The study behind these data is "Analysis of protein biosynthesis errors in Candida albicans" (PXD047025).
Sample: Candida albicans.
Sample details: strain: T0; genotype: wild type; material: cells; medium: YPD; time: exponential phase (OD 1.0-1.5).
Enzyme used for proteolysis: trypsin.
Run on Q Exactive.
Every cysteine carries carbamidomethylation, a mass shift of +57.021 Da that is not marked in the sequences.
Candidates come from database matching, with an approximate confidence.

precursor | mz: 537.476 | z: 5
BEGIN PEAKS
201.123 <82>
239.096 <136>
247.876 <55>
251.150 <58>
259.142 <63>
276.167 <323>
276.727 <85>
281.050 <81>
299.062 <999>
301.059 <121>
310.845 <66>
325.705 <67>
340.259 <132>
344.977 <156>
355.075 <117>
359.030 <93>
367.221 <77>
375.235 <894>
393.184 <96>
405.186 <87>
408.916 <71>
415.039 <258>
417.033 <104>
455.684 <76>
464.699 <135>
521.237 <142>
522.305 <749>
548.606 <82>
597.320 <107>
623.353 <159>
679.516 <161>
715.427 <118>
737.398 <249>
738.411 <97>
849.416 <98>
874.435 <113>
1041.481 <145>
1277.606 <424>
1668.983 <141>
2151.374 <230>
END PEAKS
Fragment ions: y2 276.167 | y3 375.235 | y4 522.305 | y5 623.353 | y6 737.398 | b8(2+) 464.699 | b9 1041.481 | b9(2+) 521.237 | b11 1277.606 | y2-NH3 259.142 | y7-NH3 849.416 | b3-H2O 405.186 | b8-H2O(2+) 455.684 | int VT 201.123 | int HI 251.150
Proposed peptides: {"[Formyl]-EKHEGGFDLVHIKDALENTFVTR": "35%"}